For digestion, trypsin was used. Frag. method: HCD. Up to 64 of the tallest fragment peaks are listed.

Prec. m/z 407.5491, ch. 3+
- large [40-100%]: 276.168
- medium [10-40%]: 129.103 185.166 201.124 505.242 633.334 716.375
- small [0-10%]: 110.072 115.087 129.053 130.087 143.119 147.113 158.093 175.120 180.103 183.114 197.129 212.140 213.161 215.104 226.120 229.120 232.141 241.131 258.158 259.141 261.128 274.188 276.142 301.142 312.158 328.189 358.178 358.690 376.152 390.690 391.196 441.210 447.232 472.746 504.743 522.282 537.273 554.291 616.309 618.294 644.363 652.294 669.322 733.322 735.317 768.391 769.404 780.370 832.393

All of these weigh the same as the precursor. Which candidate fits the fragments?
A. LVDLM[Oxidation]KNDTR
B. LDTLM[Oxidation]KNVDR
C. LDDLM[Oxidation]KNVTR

Candidate A, LVDLM[Oxidation]KNDTR. b and y ions matched: 11 for A, 2 for B and 3 for C.

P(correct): 99%
What each peak is: 175.120 = y1 | 276.168 = y2 | 391.196 = y3 | 505.242 = y4 | 633.334 = y5 | 780.370 = y6 | 390.690 = y6++ | 447.232 = y7++ | 504.743 = y8++ | 213.161 = b2 | 328.189 = b3 | 158.093 = y1-NH3 | 258.158 = y2-H2O | 259.141 = y2-NH3 | 616.309 = y5-NH3 | 716.375 = y6-CH4SO | 358.690 = y6-CH4SO++ | 472.746 = y8-CH4SO++ | 185.166 = a2 | 201.124 = DL-CO internal | 215.104 = VD internal | 229.120 = DL internal | 261.128 = LM[Oxidation] internal | 276.142 = M[Oxidation]K internal